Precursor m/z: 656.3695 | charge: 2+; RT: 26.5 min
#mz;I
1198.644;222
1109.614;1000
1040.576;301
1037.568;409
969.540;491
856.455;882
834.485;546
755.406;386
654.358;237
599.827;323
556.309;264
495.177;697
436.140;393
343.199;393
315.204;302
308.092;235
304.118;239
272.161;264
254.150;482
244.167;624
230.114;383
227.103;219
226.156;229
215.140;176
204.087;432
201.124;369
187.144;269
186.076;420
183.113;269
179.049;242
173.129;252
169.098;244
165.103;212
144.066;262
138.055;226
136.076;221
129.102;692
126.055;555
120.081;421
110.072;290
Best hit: ISAALTTHTTAPK
Estimated probability: 0.99
Mods: none; Formula: C57H98N16O19; Matched intensity: 55%; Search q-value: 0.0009; Residues whose order the peaks leave open: H8-T10, P12-K13
Explained peaks: H immonium (110.072) | y(1)-H2O (129.102) | internal AP (169.098) | a(2) (173.129) | b(2)-H2O (183.113) | internal LT-CO (187.144) | b(2) (201.124) | internal LT (215.140) | y(2)-H2O (226.156) | internal SAA (230.114) | y(2) (244.167) | b(3)-H2O (254.150) | b(3) (272.161) | y(3) (315.204) | b(4) (343.199) | y(11)^2 (556.309) | y(12)^2 (599.827) | y(6) (654.358) | y(7) (755.406) | y(8) (856.455) | y(9) (969.540) | y(10) (1040.576) | y(12) (1198.644)

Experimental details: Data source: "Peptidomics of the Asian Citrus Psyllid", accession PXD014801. Species of origin: Diaphorina citri. No protease was used to prepare these peptides. Data acquired on Orbitrap Fusion Lumos.